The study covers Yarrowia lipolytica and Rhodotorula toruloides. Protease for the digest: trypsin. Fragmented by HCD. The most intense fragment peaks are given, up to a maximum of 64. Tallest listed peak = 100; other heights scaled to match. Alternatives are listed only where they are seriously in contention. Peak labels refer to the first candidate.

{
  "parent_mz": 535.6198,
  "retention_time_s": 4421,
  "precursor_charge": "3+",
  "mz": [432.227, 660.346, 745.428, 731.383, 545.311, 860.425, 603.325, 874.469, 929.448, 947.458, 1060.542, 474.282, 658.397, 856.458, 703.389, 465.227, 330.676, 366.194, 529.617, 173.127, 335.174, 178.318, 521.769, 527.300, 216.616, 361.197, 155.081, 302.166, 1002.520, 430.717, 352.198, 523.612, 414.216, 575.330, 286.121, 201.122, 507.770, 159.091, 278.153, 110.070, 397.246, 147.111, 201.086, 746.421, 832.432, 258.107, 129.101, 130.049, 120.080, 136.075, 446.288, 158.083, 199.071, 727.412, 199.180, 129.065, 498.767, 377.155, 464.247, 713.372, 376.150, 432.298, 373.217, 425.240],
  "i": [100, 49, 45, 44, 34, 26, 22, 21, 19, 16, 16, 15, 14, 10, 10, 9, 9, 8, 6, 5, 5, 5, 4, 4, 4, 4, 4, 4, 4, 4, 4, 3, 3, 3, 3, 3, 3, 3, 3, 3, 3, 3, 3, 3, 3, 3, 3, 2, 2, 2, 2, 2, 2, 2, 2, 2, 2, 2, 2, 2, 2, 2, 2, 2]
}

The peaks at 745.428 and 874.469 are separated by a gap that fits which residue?
Between the peaks lies a gap of 129.041, matching glutamate (E), for which the residue mass is 129.043.

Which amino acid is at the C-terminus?
Lysine [K].

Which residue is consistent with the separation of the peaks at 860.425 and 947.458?
With a residue mass of 87.032, serine (S) matches the gap of 87.033.

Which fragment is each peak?
mz,ion
147.11,y1
278.15,y2
335.17,y3
432.23,y4
216.62,y4^2
545.31,y5
658.40,y6
745.43,y7
373.22,y7^2
874.47,y8
1002.52,y10
361.20,b3
474.28,b4
603.33,b5
302.17,b5^2
660.35,b6
330.68,b6^2
731.38,b7
366.19,b7^2
860.43,b8
430.72,b8^2
947.46,b9
1060.54,b10
129.10,y1-H2O
414.22,y4-H2O
727.41,y7-H2O
856.46,y8-H2O
464.25,y9-H2O^2
713.37,b7-H2O
929.45,b9-H2O
465.23,b9-H2O^2
521.77,b10-H2O^2
446.29,a4
575.33,a5
703.39,a7
832.43,a8
529.62,precursor-H2O^3
129.07,int GA
155.08,int PG
173.13,int SL-CO
201.09,int AE
201.12,int SL
258.11,int EGA
286.12,int PGM
120.08,F immonium

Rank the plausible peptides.
RFGLEGAESLIPGMK
Estimated confidence: near certain, 99%

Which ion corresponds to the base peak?
The ion y4 accounts for m/z 432.227: the last 4 residues (PGMK), charge 1+.

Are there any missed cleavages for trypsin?
1, located after R1.

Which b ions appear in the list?
b3, b4, b5, b6, b7, b8, b9 and b10.